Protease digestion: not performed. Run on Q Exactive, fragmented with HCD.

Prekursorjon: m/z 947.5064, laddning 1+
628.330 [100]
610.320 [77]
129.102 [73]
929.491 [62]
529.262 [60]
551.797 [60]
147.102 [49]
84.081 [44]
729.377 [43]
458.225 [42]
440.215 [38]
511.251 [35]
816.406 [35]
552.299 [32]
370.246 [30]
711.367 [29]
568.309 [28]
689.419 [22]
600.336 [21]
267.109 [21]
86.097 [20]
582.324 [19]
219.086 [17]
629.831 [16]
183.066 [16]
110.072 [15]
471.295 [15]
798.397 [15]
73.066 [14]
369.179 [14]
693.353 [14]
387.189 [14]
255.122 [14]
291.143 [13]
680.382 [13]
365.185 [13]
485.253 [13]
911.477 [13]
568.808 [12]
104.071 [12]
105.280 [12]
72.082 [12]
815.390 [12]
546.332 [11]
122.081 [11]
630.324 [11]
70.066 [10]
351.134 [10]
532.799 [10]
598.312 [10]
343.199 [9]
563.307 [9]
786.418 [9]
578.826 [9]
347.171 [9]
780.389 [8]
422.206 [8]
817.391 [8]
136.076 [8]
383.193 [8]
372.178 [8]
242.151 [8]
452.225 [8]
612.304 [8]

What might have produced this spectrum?
- EEKAAVTSL, probability 0.99

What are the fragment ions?
72.082 [immonium V] | 84.081 [immonium K-NH3] | 86.097 [immonium L/I] | 242.151 [int(AAV)] | 343.199 [int(AAVT)] | 370.246 [int(KAAV)] | 387.189 [b3] | 440.215 [b4-H2O] | 458.225 [b4] | 511.251 [b5-H2O] | 529.262 [b5] | 600.336 [a6] | 610.320 [b6-H2O] | 628.330 [b6] | 689.419 [y7] | 711.367 [b7-H2O] | 729.377 [b7] | 798.397 [b8-H2O] | 816.406 [b8] | 929.491 [precursor-H2O]

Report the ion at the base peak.
The identity of the m/z 628.330 peak is b6: the first 6 residues (EEKAAV), charge 1+.

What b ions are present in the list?
b3, b4, b5, b6, b7 and b8.

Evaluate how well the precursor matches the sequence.
With a calculated m/z of 947.5044, the error comes to +2.1 ppm.